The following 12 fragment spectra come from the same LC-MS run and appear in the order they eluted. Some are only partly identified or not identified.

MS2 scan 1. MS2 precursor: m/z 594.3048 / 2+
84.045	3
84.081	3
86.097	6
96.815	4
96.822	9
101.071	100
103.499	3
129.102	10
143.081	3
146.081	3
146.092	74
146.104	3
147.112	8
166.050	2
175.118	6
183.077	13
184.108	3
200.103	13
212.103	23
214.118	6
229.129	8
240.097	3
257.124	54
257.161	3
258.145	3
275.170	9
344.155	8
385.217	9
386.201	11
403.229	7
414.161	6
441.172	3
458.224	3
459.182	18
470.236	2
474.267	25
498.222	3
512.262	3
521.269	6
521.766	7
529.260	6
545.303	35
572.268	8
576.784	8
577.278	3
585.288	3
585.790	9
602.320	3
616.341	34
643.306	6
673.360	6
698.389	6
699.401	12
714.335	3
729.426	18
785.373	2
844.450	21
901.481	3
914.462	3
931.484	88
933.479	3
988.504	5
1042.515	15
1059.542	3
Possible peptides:
  [+57.0215]-AQSDLAAAQQK [90%]
Explained intensity: 72%
Ion assignments:
101.07 a1
931.48 y9
257.12 b2
545.30 y5
616.34 y6
474.27 y4
844.45 y8
459.18 b4
729.43 y7
1042.52 y10-NH3
200.10 int. AQ
386.20 y3-NH3
129.10 y1-H2O
385.22 y3-H2O
585.79 precursor-NH3++
275.17 y2
572.27 b5
229.13 a2
147.11 y1
344.16 b3
521.77 y10-NH3++
403.23 y3
643.31 b6
214.12 int. AAA
521.27 y10-H2O++
86.10 immonium L/I
441.17 b4-H2O
1059.54 y10
84.05 immonium Q-NH3
240.10 b2-NH3
914.46 y9-NH3
143.08 int. AA
258.15 y2-NH3
714.34 b7
84.08 immonium K-NH3
257.16 y2-H2O
785.37 b8

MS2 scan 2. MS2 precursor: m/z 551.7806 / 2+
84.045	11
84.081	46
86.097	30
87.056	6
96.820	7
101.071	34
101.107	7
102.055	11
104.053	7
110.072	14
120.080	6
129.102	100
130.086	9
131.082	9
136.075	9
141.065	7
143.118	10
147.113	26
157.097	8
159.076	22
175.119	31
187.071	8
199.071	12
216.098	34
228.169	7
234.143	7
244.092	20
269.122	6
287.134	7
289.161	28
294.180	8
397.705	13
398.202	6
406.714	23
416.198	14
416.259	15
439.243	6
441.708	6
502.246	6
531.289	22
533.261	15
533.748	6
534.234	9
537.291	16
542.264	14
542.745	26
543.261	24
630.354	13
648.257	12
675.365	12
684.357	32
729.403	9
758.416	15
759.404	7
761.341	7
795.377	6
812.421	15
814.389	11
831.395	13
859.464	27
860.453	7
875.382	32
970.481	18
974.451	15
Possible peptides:
  KVNIDT[+27.9949]DNR [85%]
  anything else [15%]
Explained intensity: 25%
Ion assignments:
84.08 immonium K-NH3
875.38 y7
175.12 y1
86.10 immonium L/I
289.16 y2
543.26 precursor-NH3++
974.45 y8
648.26 y5
814.39 b7
228.17 b2
101.11 a1
761.34 y6
87.06 immonium N

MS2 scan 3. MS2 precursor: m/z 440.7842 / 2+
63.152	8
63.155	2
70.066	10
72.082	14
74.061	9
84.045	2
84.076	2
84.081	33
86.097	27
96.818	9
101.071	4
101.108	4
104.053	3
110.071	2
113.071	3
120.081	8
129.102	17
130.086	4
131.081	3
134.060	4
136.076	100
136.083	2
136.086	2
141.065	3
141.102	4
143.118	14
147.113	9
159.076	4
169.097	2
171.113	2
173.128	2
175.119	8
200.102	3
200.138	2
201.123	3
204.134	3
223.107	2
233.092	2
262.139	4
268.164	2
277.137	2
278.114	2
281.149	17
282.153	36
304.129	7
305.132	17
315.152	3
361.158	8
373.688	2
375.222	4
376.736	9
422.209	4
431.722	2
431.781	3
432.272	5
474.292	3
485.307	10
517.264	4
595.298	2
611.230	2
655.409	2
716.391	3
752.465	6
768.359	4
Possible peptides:
  KPAVPLAGK [60%]
  anything else [40%]
Ion assignments:
84.08 immonium K-NH3
86.10 immonium L/I
129.10 y1-H2O
72.08 immonium V
70.07 immonium P
485.31 y5
376.74 y8++
147.11 y1
752.47 y8
432.27 precursor-NH3++
130.09 y1-NH3
101.11 a1
204.13 y2
431.78 precursor-H2O++
655.41 y7
268.16 int. PAV

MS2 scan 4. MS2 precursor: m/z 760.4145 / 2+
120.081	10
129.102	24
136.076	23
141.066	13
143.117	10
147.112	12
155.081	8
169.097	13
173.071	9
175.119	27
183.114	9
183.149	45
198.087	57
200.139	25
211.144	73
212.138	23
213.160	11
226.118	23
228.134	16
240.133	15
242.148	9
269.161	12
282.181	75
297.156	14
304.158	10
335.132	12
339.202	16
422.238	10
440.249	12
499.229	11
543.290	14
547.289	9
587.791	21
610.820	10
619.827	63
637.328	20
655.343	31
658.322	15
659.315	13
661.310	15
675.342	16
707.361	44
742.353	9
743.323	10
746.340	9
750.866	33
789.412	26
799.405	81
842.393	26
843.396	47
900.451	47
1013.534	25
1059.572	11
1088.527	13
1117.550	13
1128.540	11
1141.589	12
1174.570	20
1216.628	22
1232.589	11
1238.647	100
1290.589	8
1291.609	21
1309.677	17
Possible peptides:
  PLAPGALTPAQQAER [99%]
Explained intensity: 48%
Ion assignments:
1238.65 y12
799.41 y7
282.18 b3
211.14 b2
619.83 y12++
900.45 y8
183.15 a2
655.34 y13++
175.12 y1
1013.53 y9
226.12 int. APG
1309.68 y13
339.20 int. LAPG
297.16 int. PAQ
169.10 int. AP
1141.59 y11
440.25 int. PGALT
610.82 y12-H2O++
304.16 y2
242.15 int. GAL
155.08 int. PG

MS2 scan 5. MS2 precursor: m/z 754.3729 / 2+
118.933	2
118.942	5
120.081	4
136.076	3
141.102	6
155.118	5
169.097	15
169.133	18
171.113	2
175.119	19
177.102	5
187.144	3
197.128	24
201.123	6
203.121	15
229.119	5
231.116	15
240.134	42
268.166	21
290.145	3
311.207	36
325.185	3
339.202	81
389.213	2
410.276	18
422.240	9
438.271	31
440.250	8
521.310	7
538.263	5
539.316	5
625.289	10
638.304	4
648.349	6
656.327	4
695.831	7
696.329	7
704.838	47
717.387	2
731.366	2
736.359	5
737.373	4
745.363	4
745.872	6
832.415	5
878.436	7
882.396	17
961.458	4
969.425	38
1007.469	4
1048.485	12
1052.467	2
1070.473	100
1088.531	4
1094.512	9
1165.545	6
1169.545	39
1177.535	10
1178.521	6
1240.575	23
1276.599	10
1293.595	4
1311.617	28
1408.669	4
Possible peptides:
  ITQASEFEAQ[+0.9840]QVR [40%]
  ITQASEFEAQQ[+0.9840]VR [40%]
  anything else [20%]
Ion assignments (best match):
197.13 b2-H2O
175.12 y1
1094.51 y9
878.44 y7
1165.55 y10
638.30 y11-H2O++
745.36 precursor-H2O++
1293.60 y11
120.08 immonium F
1007.47 y8
187.14 a2
325.19 b3-H2O
731.37 y6

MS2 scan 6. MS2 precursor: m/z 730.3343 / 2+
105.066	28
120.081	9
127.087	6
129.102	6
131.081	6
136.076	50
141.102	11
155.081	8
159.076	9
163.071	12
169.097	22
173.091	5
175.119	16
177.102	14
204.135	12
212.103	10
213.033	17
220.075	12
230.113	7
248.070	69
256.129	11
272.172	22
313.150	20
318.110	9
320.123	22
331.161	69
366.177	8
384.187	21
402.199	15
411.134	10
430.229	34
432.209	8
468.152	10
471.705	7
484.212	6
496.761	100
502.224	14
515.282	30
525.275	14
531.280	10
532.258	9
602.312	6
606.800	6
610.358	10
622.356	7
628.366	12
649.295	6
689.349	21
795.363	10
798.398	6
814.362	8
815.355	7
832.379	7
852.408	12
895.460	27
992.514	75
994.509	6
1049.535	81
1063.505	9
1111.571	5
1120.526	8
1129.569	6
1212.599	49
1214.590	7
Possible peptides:
  SC[+57.0215]YGPPN[-17.0265]GIQVER [70%]
  anything else [30%]
Ion assignments:
496.76 y9++
1049.54 y10
992.51 y9
248.07 b2
136.08 immonium Y
1212.60 y11
895.46 y8
175.12 y1
525.28 y10++
220.08 a2
411.13 b3
468.15 b4
155.08 int. GP
127.09 int. GP-CO
606.80 y11++

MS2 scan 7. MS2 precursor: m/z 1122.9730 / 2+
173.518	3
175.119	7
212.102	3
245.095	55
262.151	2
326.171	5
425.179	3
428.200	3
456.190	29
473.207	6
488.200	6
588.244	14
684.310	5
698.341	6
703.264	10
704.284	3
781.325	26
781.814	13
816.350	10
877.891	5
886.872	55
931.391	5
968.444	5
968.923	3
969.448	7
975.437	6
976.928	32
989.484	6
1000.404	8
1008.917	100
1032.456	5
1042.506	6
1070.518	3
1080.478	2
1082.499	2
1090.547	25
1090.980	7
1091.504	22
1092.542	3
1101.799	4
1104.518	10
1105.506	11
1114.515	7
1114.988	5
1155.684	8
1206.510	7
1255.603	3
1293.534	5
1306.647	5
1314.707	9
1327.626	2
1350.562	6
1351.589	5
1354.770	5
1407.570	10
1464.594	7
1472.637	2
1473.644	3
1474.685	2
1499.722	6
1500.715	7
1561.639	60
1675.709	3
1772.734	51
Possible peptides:
  DLPM[+15.9949]PNPGGGSSSTDIDYM[+31.9898]SR [90%]
Explained intensity: 66%
Ion assignments:
1008.92 y19++
1561.64 y15
886.87 y17++
245.10 int. PM[+15.9949]
1772.73 y17
456.19 int. PM[+15.9949]PN
781.33 y15++
588.24 y4
816.35 y6
1407.57 y13
703.26 y5
1000.40 y19-NH3++
1090.98 precursor-CH4SO++
175.12 y1
1206.51 y10
1464.59 y14
473.21 b4
1350.56 y12
931.39 y7
684.31 b6
326.17 b3
1293.53 y11
212.10 int. PN
704.28 y13++
1675.71 y16
425.18 y3
262.15 y2

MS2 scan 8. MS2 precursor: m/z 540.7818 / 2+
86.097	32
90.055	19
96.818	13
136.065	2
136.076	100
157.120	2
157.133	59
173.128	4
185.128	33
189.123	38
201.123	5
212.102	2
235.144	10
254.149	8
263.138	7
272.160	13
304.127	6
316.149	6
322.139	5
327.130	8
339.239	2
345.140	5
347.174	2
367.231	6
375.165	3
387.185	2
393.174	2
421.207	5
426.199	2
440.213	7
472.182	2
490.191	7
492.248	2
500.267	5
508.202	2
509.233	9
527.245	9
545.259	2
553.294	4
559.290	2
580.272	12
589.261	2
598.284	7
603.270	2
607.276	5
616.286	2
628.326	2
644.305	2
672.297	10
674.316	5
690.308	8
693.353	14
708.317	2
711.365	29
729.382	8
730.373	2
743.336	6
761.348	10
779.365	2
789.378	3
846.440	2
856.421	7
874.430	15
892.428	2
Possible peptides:
  ALSIDAGTYVA [99%]
Explained intensity: 71%
Ion assignments:
136.08 immonium Y
157.13 a2
189.12 y2
185.13 b2
86.10 immonium L/I
711.37 b8-H2O
90.06 y1
874.43 b9-H2O
272.16 b3
235.14 int. YV-CO
254.15 b3-H2O
729.38 b8
263.14 int. YV
367.23 b4-H2O
316.15 int. SID
304.13 int. GTY-H2O
500.27 b5
421.21 int. GTYV
322.14 int. GTY
201.12 int. LS
345.14 int. DAGT
553.29 b6-H2O
173.13 int. LS-CO
492.25 y5-H2O
393.17 int. AGTY
628.33 b7
387.19 int. SIDA
892.43 b9

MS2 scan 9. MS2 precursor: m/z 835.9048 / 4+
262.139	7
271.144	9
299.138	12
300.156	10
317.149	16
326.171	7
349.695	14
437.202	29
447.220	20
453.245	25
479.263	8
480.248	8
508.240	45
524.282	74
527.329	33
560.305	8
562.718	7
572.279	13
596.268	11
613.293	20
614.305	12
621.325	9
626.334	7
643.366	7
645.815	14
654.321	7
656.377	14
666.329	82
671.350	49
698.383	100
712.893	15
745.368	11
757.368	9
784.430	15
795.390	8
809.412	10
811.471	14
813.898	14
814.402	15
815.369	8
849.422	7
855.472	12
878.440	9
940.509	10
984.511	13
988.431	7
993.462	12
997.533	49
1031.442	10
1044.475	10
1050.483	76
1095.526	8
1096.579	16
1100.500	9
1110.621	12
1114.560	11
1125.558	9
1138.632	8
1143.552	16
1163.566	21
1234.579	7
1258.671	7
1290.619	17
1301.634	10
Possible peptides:
  AAQDNLPVLSDTDATEAPEVSTEEAQEPALAR isolated at M+2 [90%]
Explained intensity: 15%
Ion assignments:
527.33 y5
613.29 b6
814.40 y15++ 13C
784.43 y7
656.38 y6
813.90 y15++
984.51 y9
855.47 y8
596.27 b6-NH3
809.41 b8
1301.63 y12
849.42 y16++

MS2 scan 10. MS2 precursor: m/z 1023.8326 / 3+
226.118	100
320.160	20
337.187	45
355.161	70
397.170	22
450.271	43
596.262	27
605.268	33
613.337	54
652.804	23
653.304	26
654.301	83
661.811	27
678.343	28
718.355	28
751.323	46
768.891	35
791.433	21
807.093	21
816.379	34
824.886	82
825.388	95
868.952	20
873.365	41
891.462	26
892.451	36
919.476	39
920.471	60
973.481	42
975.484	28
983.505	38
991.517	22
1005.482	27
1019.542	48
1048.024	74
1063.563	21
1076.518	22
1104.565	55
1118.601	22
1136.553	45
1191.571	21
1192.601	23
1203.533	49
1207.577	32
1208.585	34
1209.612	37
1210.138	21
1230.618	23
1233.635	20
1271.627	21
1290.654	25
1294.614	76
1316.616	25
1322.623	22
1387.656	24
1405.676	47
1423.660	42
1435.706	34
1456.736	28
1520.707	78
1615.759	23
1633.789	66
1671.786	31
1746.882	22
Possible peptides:
  TGHAMGVPENNTLIIDN[+0.9840]GDVVELTSDSIR isolated at M+1 [90%]
Explained intensity: 32%
Ion assignments:
654.30 b7
1520.71 y14
1633.79 y15
920.47 y8
1019.54 y9
1405.68 y13
1435.71 b14
605.27 b12++
718.36 b14++
678.34 y6
596.26 b12-H2O++
661.81 b13++
653.30 b13-NH3++
1290.65 y12
1387.66 y13-H2O
1615.76 y15-H2O
652.80 b13-H2O++
1746.88 y16
1322.62 b13
1118.60 y10
791.43 y7
1233.64 y11

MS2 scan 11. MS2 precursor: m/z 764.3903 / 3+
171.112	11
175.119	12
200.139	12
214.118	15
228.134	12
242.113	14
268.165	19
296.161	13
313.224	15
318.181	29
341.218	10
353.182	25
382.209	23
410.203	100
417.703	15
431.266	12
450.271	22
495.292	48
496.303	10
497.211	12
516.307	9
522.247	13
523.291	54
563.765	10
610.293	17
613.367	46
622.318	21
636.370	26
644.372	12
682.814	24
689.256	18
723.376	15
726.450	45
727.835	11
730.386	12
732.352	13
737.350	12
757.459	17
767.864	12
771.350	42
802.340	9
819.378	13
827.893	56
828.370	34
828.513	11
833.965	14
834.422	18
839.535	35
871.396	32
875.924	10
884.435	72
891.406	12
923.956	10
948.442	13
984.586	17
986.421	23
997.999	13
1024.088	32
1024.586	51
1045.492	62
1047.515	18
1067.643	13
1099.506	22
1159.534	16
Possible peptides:
  TPIEQHHAETYGVALQALQGK [70%]
  anything else [30%]
Ion assignments:
682.81 b12++
984.59 y10
757.46 y7
522.25 b9++
732.35 b13++
767.86 b14++
644.37 y6
171.11 a2
563.77 b10-H2O++
923.96 b17++
516.31 y5

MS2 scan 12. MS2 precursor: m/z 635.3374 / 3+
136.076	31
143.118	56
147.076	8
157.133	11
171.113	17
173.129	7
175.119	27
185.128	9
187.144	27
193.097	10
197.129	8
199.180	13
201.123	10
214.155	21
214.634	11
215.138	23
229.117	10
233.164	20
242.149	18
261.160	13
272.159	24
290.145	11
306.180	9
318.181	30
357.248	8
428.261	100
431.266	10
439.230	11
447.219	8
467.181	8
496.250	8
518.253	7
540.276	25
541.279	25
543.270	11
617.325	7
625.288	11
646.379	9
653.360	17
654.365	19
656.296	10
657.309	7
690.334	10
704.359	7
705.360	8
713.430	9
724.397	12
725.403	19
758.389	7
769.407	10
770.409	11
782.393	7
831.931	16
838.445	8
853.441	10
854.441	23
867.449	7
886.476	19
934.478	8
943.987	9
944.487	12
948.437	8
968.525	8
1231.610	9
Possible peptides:
  [+57.0215]-LAVEEFAQM[+15.9949]VEALRPK [35%]
  anything else [65%]
Ion assignments:
143.12 a1
214.16 a2
242.15 b2
171.11 b1
653.36 y11++
831.93 y14++
713.43 y6
867.45 y15++
782.39 y13++

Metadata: The sample: organism: Synechococcus; treatment: cyanophage infection. Digestion was done with trypsin. Instrument: Q Exactive, HCD.